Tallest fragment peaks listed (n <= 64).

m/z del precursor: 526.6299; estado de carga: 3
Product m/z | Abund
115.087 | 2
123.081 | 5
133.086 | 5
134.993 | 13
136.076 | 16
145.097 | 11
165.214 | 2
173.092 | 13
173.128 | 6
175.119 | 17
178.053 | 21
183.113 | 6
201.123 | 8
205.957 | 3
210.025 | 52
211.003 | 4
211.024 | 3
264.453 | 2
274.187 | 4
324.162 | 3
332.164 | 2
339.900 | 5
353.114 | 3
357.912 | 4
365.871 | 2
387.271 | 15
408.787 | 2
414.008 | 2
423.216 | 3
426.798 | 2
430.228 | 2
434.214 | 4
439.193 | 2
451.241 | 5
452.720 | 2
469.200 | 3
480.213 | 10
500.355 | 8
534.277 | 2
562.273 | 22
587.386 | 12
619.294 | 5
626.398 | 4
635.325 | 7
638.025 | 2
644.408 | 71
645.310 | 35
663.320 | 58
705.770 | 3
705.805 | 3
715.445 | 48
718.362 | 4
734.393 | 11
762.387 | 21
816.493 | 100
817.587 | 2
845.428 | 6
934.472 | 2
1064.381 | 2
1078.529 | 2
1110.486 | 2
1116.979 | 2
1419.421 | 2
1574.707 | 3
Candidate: RYGGQTVTAGSIIVR, probability 0.99
Modifications: none
Share of listed intensity explained: 73%
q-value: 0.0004
Protein match: Large ribosomal subunit protein bL27 (rpmA, P74267)
Location: 25-39
Precursor neutral mass: 1576.868 Da
Order not fixed by the main ion series: R1-G4
Annotation: 136.076 (Imm-Y), 145.097 (internal-TA-CO), 173.092 (internal-TA), 173.128 (internal-TV-CO), 175.119 (y1), 183.113 (internal-TV-H2O), 201.123 (internal-TV), 274.187 (y2), 332.164 (b6++), 387.271 (y3), 423.216 (b8-H2O++), 430.228 (internal-QTVT), 434.214 (b4), 500.355 (y4), 534.277 (a5), 562.273 (b5), 587.386 (y5), 626.398 (y6-H2O), 635.325 (a6), 644.408 (y6), 645.310 (b6-H2O), 663.320 (b6), 715.445 (y7), 734.393 (a7), 762.387 (b7), 816.493 (y8), 845.428 (b8-H2O), 934.472 (b9), 1078.529 (b11)

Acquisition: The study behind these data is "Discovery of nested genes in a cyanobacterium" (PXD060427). Sample from Synechocystis sp. PCC 6803. Sample conditions: strain: PCC 6803 wild type; material: cells; genotype: wild type carrying rhamnose-inducible FLAG-tagged protein plasmid; medium: CD medium, high-density cultivation; time: 24 h after rhamnose induction; extract: anti-FLAG co-immunoprecipitation eluate. Proteins were proteolysed with trypsin. Acquisition instrument: Q Exactive HF. The software merged each recognised isotope cluster into one peak at charge 1.